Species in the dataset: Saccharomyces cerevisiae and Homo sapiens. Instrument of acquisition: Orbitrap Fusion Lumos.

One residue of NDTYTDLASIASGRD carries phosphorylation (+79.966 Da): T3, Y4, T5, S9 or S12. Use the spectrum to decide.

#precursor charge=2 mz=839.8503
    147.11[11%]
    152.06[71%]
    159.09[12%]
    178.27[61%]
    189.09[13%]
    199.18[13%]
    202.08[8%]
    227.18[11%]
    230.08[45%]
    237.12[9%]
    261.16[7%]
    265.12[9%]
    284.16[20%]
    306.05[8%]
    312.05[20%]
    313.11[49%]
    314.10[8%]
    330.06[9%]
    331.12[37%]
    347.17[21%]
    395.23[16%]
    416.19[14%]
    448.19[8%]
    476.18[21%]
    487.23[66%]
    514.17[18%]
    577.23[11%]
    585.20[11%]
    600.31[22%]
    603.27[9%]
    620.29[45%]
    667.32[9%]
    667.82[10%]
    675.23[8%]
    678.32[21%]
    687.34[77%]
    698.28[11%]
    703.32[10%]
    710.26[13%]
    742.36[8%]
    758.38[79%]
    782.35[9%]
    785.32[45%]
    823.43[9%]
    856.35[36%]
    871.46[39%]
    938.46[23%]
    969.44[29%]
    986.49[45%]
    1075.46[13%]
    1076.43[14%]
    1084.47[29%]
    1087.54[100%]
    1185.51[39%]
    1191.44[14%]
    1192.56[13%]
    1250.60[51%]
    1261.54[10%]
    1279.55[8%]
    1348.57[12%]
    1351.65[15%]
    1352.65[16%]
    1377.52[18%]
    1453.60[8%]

The modification is located at S12, i.e. NDTYTDLASIAS[+79.9663]GRD. Judged by y4 at 514.17, y5 at 585.20 and y6 at 698.28, the fit is to S12 and not to S9. y7 at 785.32, y8 at 856.35 and y10 at 1084.47 will fit S12 but will not fit T5. Modification at S12 explains y7 at 785.32, y8 at 856.35 and y11 at 1185.51; modification at Y4 does not.

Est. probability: 99%
Peak assignments:
202.08 a2
230.08 b2
237.12 int. TY-CO
265.12 int. TY
313.11 b3-H2O
314.10 b3-NH3
331.12 b3
347.17 y3
416.19 y4-H3PO4
476.18 b4-H2O
487.23 y5-H3PO4
514.17 y4
577.23 b5-H2O
585.20 y5
600.31 y6-H3PO4
687.34 y7-H3PO4
698.28 y6
710.26 b6
758.38 y8-H3PO4
785.32 y7
856.35 y8
871.46 y9-H3PO4
969.44 y9
986.49 y10-H3PO4
1084.47 y10
1087.54 y11-H3PO4
1185.51 y11
1250.60 y12-H3PO4
1348.57 y12
1351.65 y13-H3PO4
1352.65 y13-H3PO4 isotope